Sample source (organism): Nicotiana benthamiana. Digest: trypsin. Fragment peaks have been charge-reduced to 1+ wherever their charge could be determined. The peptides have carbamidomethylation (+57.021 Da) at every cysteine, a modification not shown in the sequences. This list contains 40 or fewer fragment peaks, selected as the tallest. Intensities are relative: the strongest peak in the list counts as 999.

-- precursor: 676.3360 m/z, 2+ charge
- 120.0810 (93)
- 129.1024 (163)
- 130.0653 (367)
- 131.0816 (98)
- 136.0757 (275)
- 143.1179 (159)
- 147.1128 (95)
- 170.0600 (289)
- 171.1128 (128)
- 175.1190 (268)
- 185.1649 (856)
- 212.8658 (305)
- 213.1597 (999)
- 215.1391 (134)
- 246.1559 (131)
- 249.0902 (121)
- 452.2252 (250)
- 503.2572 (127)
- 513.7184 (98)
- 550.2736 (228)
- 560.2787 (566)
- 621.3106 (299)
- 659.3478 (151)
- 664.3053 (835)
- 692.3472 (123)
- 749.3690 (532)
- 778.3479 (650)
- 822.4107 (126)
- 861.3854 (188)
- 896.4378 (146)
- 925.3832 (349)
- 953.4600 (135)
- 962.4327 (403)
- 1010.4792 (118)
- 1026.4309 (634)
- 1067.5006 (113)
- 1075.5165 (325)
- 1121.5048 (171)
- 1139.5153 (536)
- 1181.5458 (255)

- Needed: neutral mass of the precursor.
  1350.657 Da, the result of (m/z minus 1.00728) times 2.

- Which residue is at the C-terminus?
  Arginine, written R.

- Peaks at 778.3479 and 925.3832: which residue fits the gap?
  Measured gap 147.0353 versus residue mass 147.0354: a match to methionine (M) with oxidation.

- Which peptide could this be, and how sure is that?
  VLLTM[Oxidation]NPDNYR
Confidence: firm, 99%

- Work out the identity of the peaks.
  136.0757: immonium Y | 175.1190: y1 | 185.1649: a2 | 213.1597: b2 | 215.1391: int(LT) | 249.0902: int(TM[Oxidation]) | 452.2252: y3 | 513.7184: y8++ | 664.3053: y5 | 778.3479: y6 | 861.3854: y7-CH4SO | 925.3832: y7 | 962.4327: y8-CH4SO | 1026.4309: y8 | 1075.5165: y9-CH4SO | 1121.5048: y9-H2O | 1139.5153: y9

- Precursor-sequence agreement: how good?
  The calculated m/z is 676.3374, so the error is -2.0 ppm.

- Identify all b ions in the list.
  b2.

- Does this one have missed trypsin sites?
  There are none.